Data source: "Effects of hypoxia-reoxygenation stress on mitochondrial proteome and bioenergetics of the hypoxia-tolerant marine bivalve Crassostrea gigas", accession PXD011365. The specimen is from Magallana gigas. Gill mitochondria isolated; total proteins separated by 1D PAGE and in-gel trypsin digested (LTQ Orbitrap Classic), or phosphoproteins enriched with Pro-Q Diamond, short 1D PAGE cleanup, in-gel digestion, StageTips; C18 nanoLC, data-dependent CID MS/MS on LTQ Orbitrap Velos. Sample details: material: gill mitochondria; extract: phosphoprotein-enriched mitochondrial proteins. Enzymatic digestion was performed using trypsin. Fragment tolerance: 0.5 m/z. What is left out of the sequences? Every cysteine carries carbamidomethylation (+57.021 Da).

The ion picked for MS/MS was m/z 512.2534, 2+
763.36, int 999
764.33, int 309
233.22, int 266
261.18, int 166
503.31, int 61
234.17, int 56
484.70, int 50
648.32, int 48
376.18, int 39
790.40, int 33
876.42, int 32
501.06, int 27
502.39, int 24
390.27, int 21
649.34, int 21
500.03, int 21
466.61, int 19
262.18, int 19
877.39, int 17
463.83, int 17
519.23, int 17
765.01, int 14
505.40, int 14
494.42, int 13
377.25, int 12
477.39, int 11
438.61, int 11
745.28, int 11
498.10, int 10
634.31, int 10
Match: FIDEEGVSK
Conf.: high
Mods: none | Molecular formula: C45H70N10O17 | Monoisotopic mass: 1022.4920 Da | Mass error: +0.2 ppm | Bond coverage: 5 of 8 | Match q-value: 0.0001 | Observed mass: 1022.492 Da | Order not fixed by the main ion series: G6-V7, S8-K9
Peak assignments: a2 = 233.22, y2 = 234.17, b2 = 261.18, b3 = 376.18, b3 isotope = 377.25, y4 = 390.27, y5-NH3 = 502.39, p-H2O 2+ = 503.31, b5 = 634.31, y6 = 648.32, y6 isotope = 649.34, y7 = 763.36, y7 isotope = 764.33, b7 = 790.40, y8 = 876.42